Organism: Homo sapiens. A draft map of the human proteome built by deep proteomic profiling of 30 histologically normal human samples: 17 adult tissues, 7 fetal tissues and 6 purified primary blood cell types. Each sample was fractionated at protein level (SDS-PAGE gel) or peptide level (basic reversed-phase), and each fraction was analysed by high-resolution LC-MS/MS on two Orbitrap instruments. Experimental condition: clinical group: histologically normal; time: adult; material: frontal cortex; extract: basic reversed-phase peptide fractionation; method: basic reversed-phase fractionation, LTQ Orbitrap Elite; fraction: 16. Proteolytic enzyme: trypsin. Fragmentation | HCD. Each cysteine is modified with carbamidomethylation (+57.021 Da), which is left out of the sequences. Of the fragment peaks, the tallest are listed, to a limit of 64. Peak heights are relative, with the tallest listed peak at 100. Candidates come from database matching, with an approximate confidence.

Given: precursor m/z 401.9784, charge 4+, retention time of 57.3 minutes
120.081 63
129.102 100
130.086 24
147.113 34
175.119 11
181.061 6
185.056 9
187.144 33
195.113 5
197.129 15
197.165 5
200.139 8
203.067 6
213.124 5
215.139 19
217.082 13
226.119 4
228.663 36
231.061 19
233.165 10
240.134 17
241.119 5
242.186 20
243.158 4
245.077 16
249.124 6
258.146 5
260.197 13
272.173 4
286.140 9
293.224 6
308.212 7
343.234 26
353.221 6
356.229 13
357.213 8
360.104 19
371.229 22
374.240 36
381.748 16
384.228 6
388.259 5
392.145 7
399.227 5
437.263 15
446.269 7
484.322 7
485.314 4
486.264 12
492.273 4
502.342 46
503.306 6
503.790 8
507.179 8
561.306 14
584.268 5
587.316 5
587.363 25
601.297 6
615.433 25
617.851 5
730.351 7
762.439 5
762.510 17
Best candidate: LKEIDDEFIKNLK, probability 99%
Elemental formula: C73H121N17O23
Calculated mass: 1603.8821 Da
Share of listed intensity explained: 56%
Bonds covered: 8 of 12
From protein: Atlastin-1 (ATL1, Q8WXF7)
Organism: Homo sapiens
Measured neutral mass: 1603.884 Da
Peak annotations: 147.113 (y1) | 260.197 (y2) | 374.240 (y3) | 308.212 (y5^2+) | 381.748 (y6^2+) | 446.269 (y7^2+) | 242.186 (b2) | 371.229 (b3) | 129.102 (y1-H2O) | 130.086 (y1-NH3) | 356.229 (y3-H2O) | 357.213 (y3-NH3) | 484.322 (y4-H2O) | 485.314 (y4-NH3) | 243.158 (y4-NH3^2+) | 437.263 (y7-H2O^2+) | 353.221 (b3-H2O) | 343.234 (a3) | 203.067 (internal DD-CO) | 217.082 (internal DE-CO) | 231.061 (internal DD) | 240.134 (internal KE-H2O) | 245.077 (internal DE) | 258.146 (internal KE) | 360.104 (internal DDE) | 392.145 (internal DEF) | 120.081 (F immonium)